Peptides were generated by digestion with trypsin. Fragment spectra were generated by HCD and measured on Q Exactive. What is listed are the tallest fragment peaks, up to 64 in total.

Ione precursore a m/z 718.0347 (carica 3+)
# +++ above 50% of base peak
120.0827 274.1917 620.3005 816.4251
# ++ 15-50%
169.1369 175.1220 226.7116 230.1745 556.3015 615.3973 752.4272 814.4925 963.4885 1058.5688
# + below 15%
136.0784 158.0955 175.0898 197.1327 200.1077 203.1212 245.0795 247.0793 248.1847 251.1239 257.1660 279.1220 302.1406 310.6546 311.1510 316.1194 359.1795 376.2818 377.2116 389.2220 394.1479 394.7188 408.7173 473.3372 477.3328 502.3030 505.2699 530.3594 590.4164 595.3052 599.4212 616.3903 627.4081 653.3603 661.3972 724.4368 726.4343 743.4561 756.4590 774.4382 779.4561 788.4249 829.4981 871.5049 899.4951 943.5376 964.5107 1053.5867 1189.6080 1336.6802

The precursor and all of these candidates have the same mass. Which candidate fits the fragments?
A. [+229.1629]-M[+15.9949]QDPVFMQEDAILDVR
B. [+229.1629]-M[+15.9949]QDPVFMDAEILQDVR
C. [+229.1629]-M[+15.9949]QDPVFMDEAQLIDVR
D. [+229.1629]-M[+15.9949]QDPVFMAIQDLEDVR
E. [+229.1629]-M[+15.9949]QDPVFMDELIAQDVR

Answer: C ([+229.1629]-M[+15.9949]QDPVFMDEAQLIDVR).

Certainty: confident, 99%
Peak labels:
120.0827 → F immonium
158.0955 → y1-NH3
169.1369 → internal PV-CO
175.1220 → y1
197.1327 → internal PV
200.1077 → internal AQ
230.1745 → cleaved tag
245.0795 → internal DE
247.0793 → internal MD
251.1239 → internal FM-CO
257.1660 → y2-NH3
274.1917 → y2
279.1220 → internal FM
316.1194 → internal DEA
377.2116 → b1
389.2220 → y3
394.1479 → internal FMD
502.3030 → y4
505.2699 → b2
556.3015 → b3-CH4SO
595.3052 → y10++
615.3973 → y5
616.3903 → y5 iso1
620.3005 → b3
653.3603 → b4-CH4SO
726.4343 → y6-NH3
743.4561 → y6
752.4272 → b5-CH4SO
788.4249 → a5
814.4925 → y7
816.4251 → b5
899.4951 → b6-CH4SO
943.5376 → y8
963.4885 → b6
1058.5688 → y9
1189.6080 → y10
1336.6802 → y11